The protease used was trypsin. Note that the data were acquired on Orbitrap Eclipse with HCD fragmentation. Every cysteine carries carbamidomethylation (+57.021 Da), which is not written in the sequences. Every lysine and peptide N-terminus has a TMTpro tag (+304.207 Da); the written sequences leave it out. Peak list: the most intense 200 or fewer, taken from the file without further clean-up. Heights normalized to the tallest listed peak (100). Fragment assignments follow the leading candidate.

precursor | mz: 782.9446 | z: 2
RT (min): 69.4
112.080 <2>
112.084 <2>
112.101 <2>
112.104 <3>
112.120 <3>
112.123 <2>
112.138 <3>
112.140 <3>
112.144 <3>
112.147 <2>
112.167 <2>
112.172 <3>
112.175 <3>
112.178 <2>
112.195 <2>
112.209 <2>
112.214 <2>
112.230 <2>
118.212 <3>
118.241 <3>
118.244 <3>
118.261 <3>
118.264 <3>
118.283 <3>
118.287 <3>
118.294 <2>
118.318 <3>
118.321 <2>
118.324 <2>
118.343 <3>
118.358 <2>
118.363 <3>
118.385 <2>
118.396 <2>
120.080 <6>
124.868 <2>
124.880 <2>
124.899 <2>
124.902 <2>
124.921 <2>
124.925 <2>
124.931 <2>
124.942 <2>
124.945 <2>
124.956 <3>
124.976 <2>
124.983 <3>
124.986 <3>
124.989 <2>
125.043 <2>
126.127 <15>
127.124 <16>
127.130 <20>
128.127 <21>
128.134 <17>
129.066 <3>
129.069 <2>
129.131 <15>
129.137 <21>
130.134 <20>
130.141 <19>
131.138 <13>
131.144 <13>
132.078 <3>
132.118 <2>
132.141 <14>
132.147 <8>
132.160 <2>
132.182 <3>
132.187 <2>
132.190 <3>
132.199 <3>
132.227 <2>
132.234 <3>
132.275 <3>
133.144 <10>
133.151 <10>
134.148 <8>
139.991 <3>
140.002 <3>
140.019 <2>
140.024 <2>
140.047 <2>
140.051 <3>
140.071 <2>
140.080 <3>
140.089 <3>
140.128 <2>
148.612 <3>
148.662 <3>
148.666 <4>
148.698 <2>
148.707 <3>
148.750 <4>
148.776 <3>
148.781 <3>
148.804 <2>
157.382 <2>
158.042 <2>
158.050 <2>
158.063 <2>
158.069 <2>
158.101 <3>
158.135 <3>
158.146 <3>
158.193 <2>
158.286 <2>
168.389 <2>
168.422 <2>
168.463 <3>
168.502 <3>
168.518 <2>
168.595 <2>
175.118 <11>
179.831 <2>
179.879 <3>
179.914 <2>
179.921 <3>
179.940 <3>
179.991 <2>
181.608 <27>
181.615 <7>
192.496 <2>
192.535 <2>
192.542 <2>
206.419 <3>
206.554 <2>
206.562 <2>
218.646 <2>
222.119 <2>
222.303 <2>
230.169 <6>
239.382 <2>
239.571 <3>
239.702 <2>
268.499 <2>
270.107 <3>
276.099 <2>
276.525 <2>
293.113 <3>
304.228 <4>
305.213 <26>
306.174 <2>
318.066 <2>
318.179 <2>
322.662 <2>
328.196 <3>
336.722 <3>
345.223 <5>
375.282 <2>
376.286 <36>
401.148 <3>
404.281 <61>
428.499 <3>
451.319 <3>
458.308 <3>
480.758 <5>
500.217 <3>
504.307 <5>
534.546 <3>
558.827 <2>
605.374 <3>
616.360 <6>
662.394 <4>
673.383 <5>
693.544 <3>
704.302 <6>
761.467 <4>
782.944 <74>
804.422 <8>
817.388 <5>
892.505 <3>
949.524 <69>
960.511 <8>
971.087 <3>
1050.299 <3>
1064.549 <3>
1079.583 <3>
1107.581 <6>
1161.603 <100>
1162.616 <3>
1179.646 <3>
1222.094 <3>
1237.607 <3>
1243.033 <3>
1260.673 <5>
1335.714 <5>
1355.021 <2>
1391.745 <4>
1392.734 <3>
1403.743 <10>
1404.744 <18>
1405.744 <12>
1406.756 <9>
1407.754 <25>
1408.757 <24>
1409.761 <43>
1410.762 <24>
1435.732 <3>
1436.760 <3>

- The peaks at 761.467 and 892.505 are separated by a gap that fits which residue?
  Between the peaks lies a gap of 131.038, matching methionine (M), for which the residue mass is 131.040.

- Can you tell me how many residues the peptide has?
  12 residues.

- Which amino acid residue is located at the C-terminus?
  Arginine, i.e. R.

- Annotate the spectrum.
  y1 +R = 175.118 | y3 +IG = 345.223 | y4 +I = 458.308 | y5 +F = 605.374 | y6 +G = 662.394 | y7 +V = 761.467 | y8 +M = 892.505 | y9 +G = 949.524 | y10 +D = 1064.549 | y11 +P = 1161.603 | b1 +V = 404.281 | b3 +PD = 616.360 | b4 +G = 673.383 | b5 +M = 804.422 | b7 +VG = 960.511 | b8 +F = 1107.581 | y3-NH3 = 328.196 | a1 = 376.286 | a8 = 1079.583 | precursor²⁺ = 782.944 | int PDG = 270.107 | int GFI = 318.179 | int PDGM = 401.148 | int PDGMV = 500.217 | Imm-F = 120.080 | tag ion = 305.213 | tag reporter = 126.127 | tag reporter = 127.124 | tag reporter = 127.130 | tag reporter = 128.127 | tag reporter = 128.134 | tag reporter = 129.131 | tag reporter = 129.137 | tag reporter = 130.134 | tag reporter = 130.141 | tag reporter = 131.138 | tag reporter = 131.144 | tag reporter = 132.141 | tag reporter = 132.147 | tag reporter = 133.144 | tag reporter = 133.151 | tag reporter = 134.148 | y11 M+1 = 1162.616

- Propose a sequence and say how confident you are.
  VPDGMVGFIIGR
Match probability: 0.99

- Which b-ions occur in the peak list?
  b1, b3, b4, b5, b7 and b8.

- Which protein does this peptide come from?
  Far upstream element-binding protein 1 (FUBP1, Q96AE4), residues 107 to 118.

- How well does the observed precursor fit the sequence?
  The expected m/z is 782.9457, making the error -1.4 ppm.

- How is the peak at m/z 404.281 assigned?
  At m/z 404.281 the ion is b1, which denotes the first residue (V), charge 1+.